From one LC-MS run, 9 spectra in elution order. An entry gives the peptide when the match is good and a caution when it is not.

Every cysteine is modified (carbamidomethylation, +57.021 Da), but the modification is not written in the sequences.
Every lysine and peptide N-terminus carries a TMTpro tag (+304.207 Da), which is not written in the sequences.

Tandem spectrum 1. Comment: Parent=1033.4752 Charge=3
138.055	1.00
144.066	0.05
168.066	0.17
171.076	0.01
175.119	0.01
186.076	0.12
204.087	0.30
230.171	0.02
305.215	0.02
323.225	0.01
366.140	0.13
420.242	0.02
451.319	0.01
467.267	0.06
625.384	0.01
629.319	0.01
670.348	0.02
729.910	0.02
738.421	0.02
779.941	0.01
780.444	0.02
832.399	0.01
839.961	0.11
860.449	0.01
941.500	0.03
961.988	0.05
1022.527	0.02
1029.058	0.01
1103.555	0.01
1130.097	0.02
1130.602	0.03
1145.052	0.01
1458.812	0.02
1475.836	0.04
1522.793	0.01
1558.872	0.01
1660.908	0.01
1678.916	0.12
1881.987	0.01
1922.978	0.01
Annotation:
451.319,y1
625.384,y3
420.242,b1
138.055,oxonium HexNAc fragment
144.066,oxonium HexNAc fragment
168.066,oxonium HexNAc-2H2O
186.076,oxonium HexNAc-H2O
204.087,oxonium HexNAc
366.140,oxonium HexHexNAc
738.421,Y0(2+)
839.961,Y1(2+)
941.500,Y2(2+)
1022.527,Y3(2+)
1103.555,Y4(2+)
1475.836,Y0
1678.916,Y1
1881.987,Y2
305.215,whole tag
Best candidate: DFVN[+1622.5816]ASSK
Posterior probability: 0.90
Not ruled out: nothing close
Mods: an N-glycan of composition HexNAc4Hex5 on N4
Calculated mass: 3097.4093 Da
Precursor error: -1.8 ppm
Explained intensity: 84%
Neutral mass: 3097.404 Da

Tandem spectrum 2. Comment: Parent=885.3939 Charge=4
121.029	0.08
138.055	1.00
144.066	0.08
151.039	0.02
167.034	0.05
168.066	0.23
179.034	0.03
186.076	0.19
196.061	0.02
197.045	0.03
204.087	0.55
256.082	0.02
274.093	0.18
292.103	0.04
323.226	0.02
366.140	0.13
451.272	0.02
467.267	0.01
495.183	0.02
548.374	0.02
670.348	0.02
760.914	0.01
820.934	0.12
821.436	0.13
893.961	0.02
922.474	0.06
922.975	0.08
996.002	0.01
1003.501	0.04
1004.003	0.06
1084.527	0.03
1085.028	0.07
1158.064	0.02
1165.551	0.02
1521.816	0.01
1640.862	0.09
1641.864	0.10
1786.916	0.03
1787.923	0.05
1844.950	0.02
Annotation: no assignments
Best candidate: no reliable match
Neutral mass: 3537.546 Da

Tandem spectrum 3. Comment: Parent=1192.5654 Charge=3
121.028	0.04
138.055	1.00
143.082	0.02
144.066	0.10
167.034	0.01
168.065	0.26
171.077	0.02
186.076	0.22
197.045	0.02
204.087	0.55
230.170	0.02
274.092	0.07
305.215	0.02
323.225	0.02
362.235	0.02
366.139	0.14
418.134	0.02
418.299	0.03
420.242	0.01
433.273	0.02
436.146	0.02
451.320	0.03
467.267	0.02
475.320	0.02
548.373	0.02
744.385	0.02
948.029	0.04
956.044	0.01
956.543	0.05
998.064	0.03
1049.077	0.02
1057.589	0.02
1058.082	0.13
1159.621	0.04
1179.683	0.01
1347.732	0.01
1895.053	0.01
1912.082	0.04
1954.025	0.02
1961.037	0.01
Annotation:
451.320,y1
418.299,b1
1347.732,b9
138.055,oxonium HexNAc fragment
144.066,oxonium HexNAc fragment
168.065,oxonium HexNAc-2H2O
186.076,oxonium HexNAc-H2O
204.087,oxonium HexNAc
366.139,oxonium HexHexNAc
956.543,Y0(2+)
1058.082,Y1(2+)
1159.621,Y2(2+)
1912.082,Y0
305.215,whole tag
Best candidate: LTQGICLEQNK with an N-glycan of about 1664 Da, composition not settled
Posterior probability: 0.90
Not ruled out: nothing close
Neutral mass: 3574.674 Da

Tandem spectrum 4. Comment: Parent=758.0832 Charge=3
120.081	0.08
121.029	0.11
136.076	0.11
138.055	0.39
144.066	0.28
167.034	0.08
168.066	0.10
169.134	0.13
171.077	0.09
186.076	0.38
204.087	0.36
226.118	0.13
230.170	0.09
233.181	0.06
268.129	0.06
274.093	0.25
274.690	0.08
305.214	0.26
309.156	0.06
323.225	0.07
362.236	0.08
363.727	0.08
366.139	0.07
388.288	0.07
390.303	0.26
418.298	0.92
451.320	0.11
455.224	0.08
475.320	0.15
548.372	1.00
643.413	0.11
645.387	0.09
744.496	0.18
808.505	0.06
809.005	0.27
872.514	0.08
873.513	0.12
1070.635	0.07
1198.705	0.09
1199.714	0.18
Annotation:
451.320,y1
548.372,y2
274.690,y2(2+)
744.496,y4
1198.705,y8
418.298,b1
643.413,b3
872.514,b5
390.303,a1
138.055,oxonium HexNAc fragment
144.066,oxonium HexNAc fragment
168.066,oxonium HexNAc-2H2O
186.076,oxonium HexNAc-H2O
204.087,oxonium HexNAc
274.093,oxonium NeuAc-H2O
366.139,oxonium HexHexNAc
808.505,Y0(2+)
226.118,internal PQ
455.224,internal PQTQ
305.214,whole tag
Best candidate: IPQT[+656.2276]QPVPK
Posterior probability: 0.90
Not ruled out: nothing close
Mods: O-linked sugar of composition HexNAc1Hex1NeuAc1 on T4
Calculated mass: 2271.2230 Da
Precursor error: +2.1 ppm
Explained intensity: 72%
Neutral mass: 2271.228 Da

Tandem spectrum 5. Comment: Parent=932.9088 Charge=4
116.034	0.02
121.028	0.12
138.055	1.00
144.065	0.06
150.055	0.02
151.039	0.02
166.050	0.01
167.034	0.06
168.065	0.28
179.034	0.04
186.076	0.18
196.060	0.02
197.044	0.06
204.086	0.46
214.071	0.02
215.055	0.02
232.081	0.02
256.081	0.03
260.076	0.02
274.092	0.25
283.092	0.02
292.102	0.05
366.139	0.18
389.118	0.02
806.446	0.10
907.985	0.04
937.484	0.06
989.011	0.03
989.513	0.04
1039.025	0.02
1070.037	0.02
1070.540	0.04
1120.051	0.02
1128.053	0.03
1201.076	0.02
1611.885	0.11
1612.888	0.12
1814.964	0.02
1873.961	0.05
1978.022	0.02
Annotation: no assignments
Best candidate: none found
Neutral mass: 3727.606 Da

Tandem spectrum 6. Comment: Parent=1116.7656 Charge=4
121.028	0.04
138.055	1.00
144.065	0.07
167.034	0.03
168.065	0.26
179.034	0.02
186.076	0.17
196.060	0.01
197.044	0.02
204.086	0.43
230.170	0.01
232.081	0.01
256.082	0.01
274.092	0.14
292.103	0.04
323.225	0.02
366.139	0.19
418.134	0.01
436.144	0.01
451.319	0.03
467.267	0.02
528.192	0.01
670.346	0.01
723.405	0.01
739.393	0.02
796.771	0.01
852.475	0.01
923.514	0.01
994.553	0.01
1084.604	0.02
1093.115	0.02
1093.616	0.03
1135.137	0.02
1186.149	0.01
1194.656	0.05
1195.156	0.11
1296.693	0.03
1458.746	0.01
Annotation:
451.319,y1
739.393,b4
852.475,b5
923.514,b6
994.553,b7
138.055,oxonium HexNAc fragment
144.065,oxonium HexNAc fragment
168.065,oxonium HexNAc-2H2O
186.076,oxonium HexNAc-H2O
204.086,oxonium HexNAc
274.092,oxonium NeuAc-H2O
292.103,oxonium NeuAc
366.139,oxonium HexHexNAc
528.192,oxonium Hex2HexNAc
796.771,Y1(3+)
1093.115,Y0(2+)
1194.656,Y1(2+)
1093.616,Y0(2+) iso1
1195.156,Y1(2+) iso1
Best candidate: TFADLAAHN[+2278.8092]QTFLK
Posterior probability: 0.90
Not ruled out: nothing close
Mods: an N-glycan of composition HexNAc5Hex6NeuAc1 on N9
Calculated mass: 4463.0281 Da
Precursor error: +1.2 ppm
Explained intensity: 89%
Neutral mass: 4463.033 Da

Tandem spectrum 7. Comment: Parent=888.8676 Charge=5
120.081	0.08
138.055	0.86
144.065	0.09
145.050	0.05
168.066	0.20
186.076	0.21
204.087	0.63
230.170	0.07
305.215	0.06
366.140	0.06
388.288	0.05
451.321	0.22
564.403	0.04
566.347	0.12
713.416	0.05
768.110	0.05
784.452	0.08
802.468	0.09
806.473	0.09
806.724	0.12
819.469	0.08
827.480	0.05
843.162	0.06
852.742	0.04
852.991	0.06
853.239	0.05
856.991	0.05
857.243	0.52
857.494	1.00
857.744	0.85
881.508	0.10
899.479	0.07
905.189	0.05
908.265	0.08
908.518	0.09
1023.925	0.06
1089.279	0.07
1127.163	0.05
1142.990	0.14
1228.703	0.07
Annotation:
451.321,y1
566.347,y2
713.416,y3
784.452,y4
899.479,y5
908.518,y10(2+)
138.055,oxonium HexNAc fragment
144.065,oxonium HexNAc fragment
168.066,oxonium HexNAc-2H2O
186.076,oxonium HexNAc-H2O
204.087,oxonium HexNAc
366.140,oxonium HexHexNAc
806.473,Y0(4+)
857.243,Y1(4+)
120.081,immonium F
305.215,whole tag
806.724,Y0(4+) iso1
857.494,Y1(4+) iso1
857.744,Y1(4+) iso2
Best candidate: LIDNN[+1216.4229]KTEKEILDAFDK with an M+1 precursor
Posterior probability: 0.90
Not ruled out: nothing close
Mods: an N-glycan of composition HexNAc2Hex5 on N5
Calculated mass: 4438.2882 Da
Explained intensity: 80%
Neutral mass: 4439.302 Da (M+1 peak)

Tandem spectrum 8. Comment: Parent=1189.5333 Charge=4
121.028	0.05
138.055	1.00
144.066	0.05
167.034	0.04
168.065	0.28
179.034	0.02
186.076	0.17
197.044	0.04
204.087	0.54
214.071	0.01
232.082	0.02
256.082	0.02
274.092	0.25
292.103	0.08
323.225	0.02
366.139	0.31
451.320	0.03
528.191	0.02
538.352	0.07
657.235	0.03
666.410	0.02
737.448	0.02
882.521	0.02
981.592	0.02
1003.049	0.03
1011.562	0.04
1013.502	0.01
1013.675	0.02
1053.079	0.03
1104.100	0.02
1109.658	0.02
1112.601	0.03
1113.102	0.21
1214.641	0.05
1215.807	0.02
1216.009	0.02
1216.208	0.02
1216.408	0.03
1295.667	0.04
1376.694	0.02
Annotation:
451.320,y1
538.352,y2
882.521,b5
981.592,b6
1109.658,b7
138.055,oxonium HexNAc fragment
144.066,oxonium HexNAc fragment
168.065,oxonium HexNAc-2H2O
186.076,oxonium HexNAc-H2O
204.087,oxonium HexNAc
274.092,oxonium NeuAc-H2O
292.103,oxonium NeuAc
366.139,oxonium HexHexNAc
528.191,oxonium Hex2HexNAc
657.235,oxonium HexHexNAcNeuAc
1011.562,Y0(2+)
1113.102,Y1(2+)
1214.641,Y2(2+)
1295.667,Y3(2+)
1376.694,Y4(2+)
Best candidate: ITYSIVQTN[+2731.9575]CSK with an M+1 precursor
Posterior probability: 0.90
Not ruled out: nothing close
Mods: an N-glycan of composition HexNAc5Hex7NeuAc2 on N9
Calculated mass: 4753.0687 Da
Explained intensity: 87%
Neutral mass: 4754.104 Da (M+1 peak)

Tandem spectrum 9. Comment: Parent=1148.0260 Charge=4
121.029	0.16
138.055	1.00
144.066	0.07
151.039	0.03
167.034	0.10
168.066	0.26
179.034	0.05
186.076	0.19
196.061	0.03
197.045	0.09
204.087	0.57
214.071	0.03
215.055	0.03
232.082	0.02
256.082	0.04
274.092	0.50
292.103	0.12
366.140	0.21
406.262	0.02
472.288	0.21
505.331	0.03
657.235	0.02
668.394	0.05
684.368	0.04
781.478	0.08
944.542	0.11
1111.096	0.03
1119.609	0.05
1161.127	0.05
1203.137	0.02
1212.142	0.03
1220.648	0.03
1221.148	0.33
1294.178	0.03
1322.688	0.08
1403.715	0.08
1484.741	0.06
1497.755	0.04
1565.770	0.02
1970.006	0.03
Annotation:
472.288,y4
684.368,y6
406.262,b1
505.331,b2
668.394,b3
781.478,b4
944.542,b5
138.055,oxonium HexNAc fragment
144.066,oxonium HexNAc fragment
168.066,oxonium HexNAc-2H2O
186.076,oxonium HexNAc-H2O
204.087,oxonium HexNAc
274.092,oxonium NeuAc-H2O
292.103,oxonium NeuAc
366.140,oxonium HexHexNAc
657.235,oxonium HexHexNAcNeuAc
1119.609,Y0(2+)
1221.148,Y1(2+)
1294.178,Y1+Fuc(2+)
1322.688,Y2(2+)
1403.715,Y3(2+)
1484.741,Y4(2+)
1565.770,Y5(2+)
Best candidate: TVYLYPNQTGLPDPLSR carrying about 2351 Da of N-glycan of unsettled composition
Posterior probability: 0.90
Not ruled out: nothing close
Neutral mass: 4588.075 Da

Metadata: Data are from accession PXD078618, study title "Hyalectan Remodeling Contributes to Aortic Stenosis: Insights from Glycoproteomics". This sample is of Homo sapiens origin. Guanidine HCl extracts of valve leaflets; reduction, alkylation, trypsin/LysC digestion, C18 cleanup, TMTpro 16plex labelling, HILIC-Z glycopeptide enrichment into 16 fractions; nanoLC C18 on Orbitrap Ascend with HCD-alt-EThcD. Conditions of this sample: material: aortic valve leaflet; extract: guanidine HCl extract, glycopeptide enriched (HILIC-Z); multiplexed groups: control valve, noncalcified and calcified regions of diseased valve, pooled reference. Proteolytic enzyme: trypsin. Fragment spectra were generated by HCD and measured on Orbitrap Ascend.